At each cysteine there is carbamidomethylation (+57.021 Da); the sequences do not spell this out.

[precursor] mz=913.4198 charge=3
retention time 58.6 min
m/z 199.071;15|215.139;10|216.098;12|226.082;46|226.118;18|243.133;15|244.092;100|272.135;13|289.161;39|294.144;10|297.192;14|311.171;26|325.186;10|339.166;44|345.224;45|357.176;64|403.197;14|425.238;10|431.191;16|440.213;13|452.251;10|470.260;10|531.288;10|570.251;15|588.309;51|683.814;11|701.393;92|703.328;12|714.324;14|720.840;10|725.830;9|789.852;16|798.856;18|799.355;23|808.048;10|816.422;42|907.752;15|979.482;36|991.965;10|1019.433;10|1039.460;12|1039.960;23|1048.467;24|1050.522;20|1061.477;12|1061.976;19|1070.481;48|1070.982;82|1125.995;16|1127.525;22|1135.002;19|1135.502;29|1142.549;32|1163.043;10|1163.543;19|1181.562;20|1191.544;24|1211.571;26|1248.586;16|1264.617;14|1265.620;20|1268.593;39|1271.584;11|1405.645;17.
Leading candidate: ENLLEPYIELNTEYYDLGLENR, carrying a calcium ion in place of two protons (+37.947 Da) at an undetermined site
Certainty: 0.90
Source protein: Isocitrate dehydrogenase [NADP] (Cthe_0285, A3DC45); Position in protein: 28-49
Explained peaks: 215.139 = internal LE-CO | 216.098 = a2 | 226.082 = b2-H2O | 243.133 = internal LE | 244.092 = b2 | 272.135 = y2-NH3 | 289.161 = y2 | 339.166 = b3-H2O | 357.176 = b3 | 452.251 = b4-H2O | 470.260 = b4 | 531.288 = y4 | 588.309 = y5 | 701.393 = y6 | 816.422 = y7 | 907.752 = precursor-NH3(3+) | 979.482 = y8 | 1061.477 = y17-H2O(2+) | 1061.976 = y17-H2O(2+)+i | 1070.481 = y17(2+) | 1070.982 = y17(2+)+i | 1125.995 = y18-H2O(2+) | 1135.002 = y18(2+) | 1135.502 = y18(2+)+i | 1142.549 = y9 | 1191.544 = y19(2+) | 1271.584 = y10

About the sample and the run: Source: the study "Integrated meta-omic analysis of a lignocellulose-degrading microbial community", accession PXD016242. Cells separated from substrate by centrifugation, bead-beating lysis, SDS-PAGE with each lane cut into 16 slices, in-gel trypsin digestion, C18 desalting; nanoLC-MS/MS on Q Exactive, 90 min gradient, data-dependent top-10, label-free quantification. The sample: organism: SEM1b microbial consortium (Ruminiclostridium thermocellum, Coprothermobacter proteolyticus, Methanothermobacter thermautotrophicus and others); material: cells from culture; medium: spruce cellulose medium; time: 13 h. Digestion of the proteins employed trypsin. Acquisition details: instrument Q Exactive, fragmentation HCD.